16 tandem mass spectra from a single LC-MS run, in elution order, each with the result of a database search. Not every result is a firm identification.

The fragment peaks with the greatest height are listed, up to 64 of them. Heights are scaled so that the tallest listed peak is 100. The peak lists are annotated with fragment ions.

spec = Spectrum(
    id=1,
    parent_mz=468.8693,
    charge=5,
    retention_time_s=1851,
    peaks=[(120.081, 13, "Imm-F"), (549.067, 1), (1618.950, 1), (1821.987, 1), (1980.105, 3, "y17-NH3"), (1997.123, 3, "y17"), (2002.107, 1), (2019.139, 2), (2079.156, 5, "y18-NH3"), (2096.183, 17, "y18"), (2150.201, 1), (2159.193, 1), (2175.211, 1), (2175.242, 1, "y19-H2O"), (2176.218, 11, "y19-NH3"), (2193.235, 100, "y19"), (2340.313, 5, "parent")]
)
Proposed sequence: FPVGRVHRLLRKGNYSERVG - toss-up, 60% / other - toss-up, 40%
Measured neutral mass: 2339.310 Da

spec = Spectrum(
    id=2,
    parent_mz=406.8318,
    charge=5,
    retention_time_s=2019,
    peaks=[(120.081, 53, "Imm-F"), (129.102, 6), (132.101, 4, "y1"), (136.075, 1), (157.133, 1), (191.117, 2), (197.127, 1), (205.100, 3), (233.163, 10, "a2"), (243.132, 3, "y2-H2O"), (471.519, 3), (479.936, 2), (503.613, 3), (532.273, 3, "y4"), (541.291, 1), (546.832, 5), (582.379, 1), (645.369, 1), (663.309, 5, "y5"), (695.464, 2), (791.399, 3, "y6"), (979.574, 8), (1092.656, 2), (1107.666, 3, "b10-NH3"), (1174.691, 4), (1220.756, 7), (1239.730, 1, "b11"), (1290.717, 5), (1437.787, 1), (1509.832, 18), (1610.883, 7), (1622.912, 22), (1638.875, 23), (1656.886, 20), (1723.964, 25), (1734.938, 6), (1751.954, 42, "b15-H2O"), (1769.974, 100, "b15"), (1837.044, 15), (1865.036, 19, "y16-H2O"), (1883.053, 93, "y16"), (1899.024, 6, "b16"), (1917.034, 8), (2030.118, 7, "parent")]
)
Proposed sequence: FIGRLVRPKGDKMRDEL - very likely, 90%
Measured neutral mass: 2029.123 Da

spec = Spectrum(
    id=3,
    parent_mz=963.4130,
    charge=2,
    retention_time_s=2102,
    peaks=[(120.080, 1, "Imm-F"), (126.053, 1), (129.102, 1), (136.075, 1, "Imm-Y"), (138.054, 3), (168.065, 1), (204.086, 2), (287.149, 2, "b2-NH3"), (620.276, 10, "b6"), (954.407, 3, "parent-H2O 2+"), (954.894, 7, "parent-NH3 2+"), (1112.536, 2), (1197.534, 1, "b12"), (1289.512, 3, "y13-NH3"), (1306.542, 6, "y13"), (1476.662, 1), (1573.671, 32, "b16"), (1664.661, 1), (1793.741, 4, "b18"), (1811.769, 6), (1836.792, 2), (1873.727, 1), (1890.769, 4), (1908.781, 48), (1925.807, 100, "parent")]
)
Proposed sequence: FRGGSDGYGSGRGFGDGYN - toss-up, 60% / other - toss-up, 40%
Measured neutral mass: 1924.811 Da

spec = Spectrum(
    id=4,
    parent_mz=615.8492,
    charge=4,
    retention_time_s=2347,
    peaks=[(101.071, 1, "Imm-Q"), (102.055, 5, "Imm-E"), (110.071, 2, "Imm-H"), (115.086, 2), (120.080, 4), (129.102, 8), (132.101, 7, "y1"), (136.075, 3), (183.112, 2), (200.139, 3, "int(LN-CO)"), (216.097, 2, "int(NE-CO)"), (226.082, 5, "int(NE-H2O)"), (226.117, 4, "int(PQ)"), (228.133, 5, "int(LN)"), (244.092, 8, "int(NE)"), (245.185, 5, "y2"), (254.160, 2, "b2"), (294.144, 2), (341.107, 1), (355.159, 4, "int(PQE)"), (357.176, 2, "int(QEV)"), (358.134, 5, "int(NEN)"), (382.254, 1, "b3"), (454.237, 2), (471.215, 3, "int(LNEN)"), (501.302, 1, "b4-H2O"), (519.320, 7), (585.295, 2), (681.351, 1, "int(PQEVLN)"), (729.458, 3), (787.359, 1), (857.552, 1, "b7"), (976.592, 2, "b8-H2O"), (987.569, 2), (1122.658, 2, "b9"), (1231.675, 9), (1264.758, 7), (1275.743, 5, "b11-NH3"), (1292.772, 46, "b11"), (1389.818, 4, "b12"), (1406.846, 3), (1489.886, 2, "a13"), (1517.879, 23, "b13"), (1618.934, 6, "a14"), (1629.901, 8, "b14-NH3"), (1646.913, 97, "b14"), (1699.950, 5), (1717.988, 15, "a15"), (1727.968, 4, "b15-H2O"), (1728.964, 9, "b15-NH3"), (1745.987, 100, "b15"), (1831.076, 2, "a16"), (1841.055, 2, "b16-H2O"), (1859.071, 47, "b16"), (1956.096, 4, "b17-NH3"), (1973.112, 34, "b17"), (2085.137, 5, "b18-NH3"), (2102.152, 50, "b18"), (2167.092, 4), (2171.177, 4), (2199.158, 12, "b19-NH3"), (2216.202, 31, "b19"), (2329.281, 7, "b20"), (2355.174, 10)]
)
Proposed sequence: RPKHPIKHQGLPQEVLNENLL - near certain, 99%
Measured neutral mass: 2459.368 Da

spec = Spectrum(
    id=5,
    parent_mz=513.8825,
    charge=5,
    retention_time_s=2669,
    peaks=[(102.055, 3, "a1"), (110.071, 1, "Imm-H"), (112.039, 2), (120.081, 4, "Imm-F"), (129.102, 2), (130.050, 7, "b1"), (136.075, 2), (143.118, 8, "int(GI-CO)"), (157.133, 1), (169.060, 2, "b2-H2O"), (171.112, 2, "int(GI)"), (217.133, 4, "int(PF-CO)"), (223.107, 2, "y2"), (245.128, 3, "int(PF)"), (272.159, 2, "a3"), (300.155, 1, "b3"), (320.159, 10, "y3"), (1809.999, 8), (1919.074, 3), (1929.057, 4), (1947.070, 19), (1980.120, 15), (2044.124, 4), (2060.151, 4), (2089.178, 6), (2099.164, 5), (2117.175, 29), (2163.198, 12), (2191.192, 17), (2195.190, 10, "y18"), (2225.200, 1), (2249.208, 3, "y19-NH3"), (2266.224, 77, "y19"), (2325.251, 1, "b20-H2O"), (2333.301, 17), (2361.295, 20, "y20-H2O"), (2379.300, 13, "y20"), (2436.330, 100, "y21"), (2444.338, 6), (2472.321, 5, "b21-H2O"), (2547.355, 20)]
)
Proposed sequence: (ac)-SGIALSRLAQERKAWRKDHPFG - very likely, 90%
Measured neutral mass: 2564.376 Da

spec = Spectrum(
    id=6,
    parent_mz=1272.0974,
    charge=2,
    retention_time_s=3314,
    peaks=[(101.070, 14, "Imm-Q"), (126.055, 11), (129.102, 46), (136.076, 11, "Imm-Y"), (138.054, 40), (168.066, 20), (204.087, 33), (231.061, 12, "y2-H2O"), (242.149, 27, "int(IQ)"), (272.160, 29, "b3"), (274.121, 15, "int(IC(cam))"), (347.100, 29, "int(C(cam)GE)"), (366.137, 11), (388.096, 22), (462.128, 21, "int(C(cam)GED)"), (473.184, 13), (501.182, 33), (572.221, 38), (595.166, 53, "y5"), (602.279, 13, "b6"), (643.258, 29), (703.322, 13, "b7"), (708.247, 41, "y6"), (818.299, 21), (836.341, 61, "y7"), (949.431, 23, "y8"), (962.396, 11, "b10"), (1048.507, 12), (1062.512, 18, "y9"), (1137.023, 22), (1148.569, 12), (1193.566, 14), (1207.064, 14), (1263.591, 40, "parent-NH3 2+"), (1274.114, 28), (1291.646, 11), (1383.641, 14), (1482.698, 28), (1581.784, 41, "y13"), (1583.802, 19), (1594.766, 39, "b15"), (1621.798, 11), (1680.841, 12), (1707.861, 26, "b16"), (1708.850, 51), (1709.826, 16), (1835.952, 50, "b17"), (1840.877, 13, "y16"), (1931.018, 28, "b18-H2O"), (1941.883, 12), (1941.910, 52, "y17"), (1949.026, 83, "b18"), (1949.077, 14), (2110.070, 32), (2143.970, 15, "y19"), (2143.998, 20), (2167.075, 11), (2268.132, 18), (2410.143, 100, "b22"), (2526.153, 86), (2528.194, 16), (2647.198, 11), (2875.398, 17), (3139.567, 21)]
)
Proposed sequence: SAIQSDTSGDYRTVLLKIC(cam)GEDD - near certain, 99%
Measured neutral mass: 2542.180 Da

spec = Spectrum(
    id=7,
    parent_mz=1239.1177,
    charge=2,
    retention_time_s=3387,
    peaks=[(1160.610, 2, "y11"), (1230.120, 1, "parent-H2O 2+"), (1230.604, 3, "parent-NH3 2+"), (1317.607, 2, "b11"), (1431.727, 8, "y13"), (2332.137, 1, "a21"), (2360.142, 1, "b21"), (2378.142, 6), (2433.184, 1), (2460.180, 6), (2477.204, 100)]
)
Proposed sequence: IGSYYTVFDRDNNRVGFANAVV - toss-up, 60% / other - toss-up, 40%
Measured neutral mass: 2476.221 Da

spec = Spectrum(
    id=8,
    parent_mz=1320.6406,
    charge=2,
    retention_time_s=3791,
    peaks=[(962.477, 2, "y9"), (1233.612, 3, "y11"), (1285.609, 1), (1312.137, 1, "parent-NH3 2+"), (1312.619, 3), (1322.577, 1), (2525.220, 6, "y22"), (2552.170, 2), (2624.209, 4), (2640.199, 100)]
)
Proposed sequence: DVFIGSYYTVFDRDNNRVGFANA - toss-up, 60% / other - toss-up, 40%
Measured neutral mass: 2639.267 Da

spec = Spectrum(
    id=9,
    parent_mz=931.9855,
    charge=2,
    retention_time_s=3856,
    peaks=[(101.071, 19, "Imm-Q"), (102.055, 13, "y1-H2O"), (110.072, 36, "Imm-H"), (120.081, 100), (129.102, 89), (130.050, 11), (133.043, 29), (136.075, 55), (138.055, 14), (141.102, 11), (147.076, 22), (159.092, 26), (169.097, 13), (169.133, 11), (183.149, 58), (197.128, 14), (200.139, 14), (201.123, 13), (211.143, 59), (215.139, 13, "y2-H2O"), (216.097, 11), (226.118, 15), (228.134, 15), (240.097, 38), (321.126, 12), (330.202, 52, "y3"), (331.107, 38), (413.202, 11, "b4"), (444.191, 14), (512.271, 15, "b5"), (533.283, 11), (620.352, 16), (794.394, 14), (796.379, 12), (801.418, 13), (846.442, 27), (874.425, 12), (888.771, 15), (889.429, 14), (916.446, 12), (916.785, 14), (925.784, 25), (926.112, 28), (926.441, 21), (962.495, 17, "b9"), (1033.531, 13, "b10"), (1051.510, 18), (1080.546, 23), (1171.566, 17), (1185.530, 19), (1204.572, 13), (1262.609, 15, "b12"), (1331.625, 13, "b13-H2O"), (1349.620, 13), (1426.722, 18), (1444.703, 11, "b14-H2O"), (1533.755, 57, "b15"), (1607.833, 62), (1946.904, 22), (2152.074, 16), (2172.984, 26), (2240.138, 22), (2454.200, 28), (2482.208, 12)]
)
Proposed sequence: (pyro)-QSTLVIAEHANDSLAPIT - very likely, 90%
Measured neutral mass: 1861.956 Da

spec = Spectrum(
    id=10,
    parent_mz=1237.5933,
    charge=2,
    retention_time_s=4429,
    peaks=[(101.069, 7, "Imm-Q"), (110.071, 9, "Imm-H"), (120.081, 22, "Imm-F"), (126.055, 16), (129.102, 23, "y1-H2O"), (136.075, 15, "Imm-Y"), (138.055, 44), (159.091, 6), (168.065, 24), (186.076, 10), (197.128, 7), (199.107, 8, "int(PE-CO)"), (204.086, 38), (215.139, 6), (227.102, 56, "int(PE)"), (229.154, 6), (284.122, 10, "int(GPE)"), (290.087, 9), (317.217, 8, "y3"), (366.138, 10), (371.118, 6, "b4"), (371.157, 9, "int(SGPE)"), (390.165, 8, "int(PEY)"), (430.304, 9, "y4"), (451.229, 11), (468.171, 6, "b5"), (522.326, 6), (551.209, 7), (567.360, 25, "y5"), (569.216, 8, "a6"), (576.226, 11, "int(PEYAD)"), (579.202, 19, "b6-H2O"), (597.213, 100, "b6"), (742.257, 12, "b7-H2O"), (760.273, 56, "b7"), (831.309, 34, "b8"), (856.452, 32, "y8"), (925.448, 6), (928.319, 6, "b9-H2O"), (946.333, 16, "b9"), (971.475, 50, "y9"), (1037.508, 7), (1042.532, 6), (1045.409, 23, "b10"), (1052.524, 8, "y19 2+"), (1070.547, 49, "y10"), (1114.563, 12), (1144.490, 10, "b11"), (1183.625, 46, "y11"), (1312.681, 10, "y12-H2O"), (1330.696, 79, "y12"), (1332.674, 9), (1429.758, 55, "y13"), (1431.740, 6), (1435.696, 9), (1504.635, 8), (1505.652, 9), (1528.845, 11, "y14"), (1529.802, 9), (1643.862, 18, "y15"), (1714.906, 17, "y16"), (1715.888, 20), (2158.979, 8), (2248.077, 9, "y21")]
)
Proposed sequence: (pyro)-QDSGPEYADVVFLVDSSDHLGLK - near certain, 99%
Measured neutral mass: 2473.172 Da

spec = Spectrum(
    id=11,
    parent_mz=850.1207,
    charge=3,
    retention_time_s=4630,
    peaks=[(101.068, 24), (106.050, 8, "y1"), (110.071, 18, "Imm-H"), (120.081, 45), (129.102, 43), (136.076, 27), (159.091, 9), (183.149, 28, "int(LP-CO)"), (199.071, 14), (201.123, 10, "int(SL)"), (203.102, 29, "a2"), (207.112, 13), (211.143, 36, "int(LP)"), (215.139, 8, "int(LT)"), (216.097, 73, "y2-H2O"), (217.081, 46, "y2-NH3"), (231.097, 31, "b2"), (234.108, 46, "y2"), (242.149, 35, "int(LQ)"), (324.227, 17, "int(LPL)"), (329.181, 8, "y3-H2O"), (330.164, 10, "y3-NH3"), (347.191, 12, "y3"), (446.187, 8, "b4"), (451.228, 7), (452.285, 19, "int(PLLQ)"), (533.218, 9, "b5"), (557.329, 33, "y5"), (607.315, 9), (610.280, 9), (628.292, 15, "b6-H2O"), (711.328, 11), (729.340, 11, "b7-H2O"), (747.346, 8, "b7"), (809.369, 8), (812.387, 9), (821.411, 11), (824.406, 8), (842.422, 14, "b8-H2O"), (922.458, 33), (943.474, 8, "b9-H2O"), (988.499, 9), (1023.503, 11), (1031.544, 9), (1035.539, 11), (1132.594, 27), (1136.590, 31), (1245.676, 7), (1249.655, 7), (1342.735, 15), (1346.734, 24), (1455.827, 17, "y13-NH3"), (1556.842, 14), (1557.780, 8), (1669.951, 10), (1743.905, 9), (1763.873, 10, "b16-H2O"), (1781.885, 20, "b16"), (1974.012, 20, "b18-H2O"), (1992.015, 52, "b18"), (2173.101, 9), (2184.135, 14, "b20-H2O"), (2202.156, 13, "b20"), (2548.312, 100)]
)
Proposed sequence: TESQSLTLTDVENLHLPLPLLQS - very likely, 90%
Measured neutral mass: 2547.340 Da

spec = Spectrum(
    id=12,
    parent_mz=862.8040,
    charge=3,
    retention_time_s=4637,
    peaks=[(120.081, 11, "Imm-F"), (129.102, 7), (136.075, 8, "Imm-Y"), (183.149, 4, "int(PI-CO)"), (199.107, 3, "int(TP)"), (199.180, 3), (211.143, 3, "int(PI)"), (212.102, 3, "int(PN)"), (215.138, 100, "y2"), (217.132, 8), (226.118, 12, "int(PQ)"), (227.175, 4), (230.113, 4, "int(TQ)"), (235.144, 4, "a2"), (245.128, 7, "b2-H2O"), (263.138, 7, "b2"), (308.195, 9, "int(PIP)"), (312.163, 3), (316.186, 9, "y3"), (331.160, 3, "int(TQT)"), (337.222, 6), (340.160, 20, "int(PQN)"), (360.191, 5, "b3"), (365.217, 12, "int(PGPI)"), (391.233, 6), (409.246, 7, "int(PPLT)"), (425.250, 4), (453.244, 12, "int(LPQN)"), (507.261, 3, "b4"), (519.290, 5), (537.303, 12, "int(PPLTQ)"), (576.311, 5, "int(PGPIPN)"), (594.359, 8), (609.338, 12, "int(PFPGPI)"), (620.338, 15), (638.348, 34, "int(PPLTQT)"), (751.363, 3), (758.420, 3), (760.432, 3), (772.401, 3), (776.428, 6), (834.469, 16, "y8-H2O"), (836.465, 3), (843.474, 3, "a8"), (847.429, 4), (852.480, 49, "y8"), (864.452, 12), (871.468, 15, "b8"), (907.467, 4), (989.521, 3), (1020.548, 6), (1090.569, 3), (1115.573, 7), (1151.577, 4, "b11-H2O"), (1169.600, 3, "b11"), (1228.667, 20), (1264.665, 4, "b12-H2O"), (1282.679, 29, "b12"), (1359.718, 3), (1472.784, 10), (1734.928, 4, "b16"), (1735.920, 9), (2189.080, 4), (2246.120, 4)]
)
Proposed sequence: VYPFPGPIPNSLPQNIPPLTQTPV - very likely, 90%
Measured neutral mass: 2585.390 Da

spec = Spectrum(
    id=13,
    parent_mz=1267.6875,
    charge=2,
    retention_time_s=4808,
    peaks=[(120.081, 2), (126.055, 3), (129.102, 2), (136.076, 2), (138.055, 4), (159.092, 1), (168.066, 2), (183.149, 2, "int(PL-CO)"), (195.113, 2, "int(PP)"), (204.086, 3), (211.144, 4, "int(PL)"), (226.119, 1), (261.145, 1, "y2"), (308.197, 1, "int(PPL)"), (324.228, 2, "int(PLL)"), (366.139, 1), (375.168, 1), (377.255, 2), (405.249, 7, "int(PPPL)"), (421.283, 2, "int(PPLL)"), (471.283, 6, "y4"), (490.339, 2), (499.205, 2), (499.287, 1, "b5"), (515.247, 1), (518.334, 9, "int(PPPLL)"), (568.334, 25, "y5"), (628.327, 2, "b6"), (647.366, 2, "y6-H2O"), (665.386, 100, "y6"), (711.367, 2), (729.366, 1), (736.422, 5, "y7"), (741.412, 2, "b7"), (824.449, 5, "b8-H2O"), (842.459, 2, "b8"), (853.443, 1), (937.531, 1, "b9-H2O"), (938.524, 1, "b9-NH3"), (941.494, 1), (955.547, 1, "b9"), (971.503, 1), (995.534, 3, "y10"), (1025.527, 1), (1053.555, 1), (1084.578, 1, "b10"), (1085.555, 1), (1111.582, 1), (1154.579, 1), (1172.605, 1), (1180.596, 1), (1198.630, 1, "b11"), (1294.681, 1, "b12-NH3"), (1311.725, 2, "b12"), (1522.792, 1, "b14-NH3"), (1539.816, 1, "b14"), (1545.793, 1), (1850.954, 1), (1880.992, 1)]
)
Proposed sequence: ISGLQELTLENLEVTGTAPPPLLE - near certain, 99%
Measured neutral mass: 2533.360 Da

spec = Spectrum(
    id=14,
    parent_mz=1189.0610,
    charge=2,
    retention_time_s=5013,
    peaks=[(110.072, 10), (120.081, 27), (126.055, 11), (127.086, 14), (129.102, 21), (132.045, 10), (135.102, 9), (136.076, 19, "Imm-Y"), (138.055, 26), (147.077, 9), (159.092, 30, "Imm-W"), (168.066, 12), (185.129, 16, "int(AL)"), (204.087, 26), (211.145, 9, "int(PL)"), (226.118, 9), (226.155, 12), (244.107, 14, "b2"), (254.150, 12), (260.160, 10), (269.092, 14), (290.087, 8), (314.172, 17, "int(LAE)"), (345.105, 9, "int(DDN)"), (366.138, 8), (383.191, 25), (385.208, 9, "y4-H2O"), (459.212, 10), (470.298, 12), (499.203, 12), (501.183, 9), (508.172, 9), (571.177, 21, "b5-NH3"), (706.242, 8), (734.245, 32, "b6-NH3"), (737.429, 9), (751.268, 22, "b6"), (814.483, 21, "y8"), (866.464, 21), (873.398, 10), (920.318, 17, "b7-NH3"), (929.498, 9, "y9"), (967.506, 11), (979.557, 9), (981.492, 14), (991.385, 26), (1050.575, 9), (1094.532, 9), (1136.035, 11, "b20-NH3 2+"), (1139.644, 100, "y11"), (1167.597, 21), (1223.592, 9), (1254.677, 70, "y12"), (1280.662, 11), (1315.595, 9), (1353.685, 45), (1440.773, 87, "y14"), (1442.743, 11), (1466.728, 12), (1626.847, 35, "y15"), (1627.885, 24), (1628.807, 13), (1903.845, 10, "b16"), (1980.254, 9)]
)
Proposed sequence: GWDDNYWSVDPLDRALAELAA - very likely, 90%
Measured neutral mass: 2376.107 Da

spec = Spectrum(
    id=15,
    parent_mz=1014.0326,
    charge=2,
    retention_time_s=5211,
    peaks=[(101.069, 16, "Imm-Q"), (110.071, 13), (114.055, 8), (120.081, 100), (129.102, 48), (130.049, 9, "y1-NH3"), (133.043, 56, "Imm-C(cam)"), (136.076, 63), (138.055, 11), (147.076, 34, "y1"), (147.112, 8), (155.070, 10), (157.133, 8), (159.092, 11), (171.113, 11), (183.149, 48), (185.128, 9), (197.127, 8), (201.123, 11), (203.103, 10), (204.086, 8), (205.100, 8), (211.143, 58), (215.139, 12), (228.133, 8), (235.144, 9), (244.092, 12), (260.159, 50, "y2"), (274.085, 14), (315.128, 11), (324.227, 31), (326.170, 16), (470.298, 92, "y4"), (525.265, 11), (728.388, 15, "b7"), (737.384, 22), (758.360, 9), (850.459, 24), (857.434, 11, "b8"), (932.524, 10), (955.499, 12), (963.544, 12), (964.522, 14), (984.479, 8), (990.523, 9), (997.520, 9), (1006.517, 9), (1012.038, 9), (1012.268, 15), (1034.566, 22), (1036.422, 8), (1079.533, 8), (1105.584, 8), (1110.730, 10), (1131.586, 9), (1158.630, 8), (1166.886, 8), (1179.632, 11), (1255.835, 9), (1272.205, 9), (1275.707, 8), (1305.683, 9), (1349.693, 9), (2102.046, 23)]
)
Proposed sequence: VLDGVLMELQDC(cam)ALPLLQ - very likely, 90%
Measured neutral mass: 2026.051 Da

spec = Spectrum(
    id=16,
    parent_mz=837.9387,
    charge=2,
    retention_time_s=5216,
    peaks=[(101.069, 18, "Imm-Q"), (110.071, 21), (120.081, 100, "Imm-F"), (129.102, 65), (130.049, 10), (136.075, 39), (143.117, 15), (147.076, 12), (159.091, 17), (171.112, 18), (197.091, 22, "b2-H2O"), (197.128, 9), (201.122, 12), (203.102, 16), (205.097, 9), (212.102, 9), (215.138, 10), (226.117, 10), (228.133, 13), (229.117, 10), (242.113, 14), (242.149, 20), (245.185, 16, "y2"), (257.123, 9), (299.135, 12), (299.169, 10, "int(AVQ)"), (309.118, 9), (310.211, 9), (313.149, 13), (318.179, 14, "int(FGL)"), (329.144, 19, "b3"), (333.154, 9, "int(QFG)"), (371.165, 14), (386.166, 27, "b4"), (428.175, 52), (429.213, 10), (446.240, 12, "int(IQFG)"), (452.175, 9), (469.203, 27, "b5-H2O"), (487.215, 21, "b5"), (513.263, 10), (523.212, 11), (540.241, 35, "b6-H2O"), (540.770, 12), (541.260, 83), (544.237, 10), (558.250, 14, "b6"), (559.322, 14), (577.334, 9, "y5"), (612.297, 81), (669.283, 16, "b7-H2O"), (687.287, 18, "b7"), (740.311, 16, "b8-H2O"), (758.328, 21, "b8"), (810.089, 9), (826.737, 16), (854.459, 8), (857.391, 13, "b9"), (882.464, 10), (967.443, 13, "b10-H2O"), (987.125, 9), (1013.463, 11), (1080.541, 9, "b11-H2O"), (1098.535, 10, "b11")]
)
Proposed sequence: (ac)-TANGTAEAVQIQFGLI - near certain, 99%
Measured neutral mass: 1673.863 Da

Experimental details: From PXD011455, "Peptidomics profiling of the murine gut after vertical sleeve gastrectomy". Origin (species): Mus musculus. Recorded for this sample: extract: 80% acetonitrile supernatant, HLB solid phase extraction, reduced and alkylated peptides. The peptides under study were measured in the absence of a protease digestion step. The instrument was Q Exactive.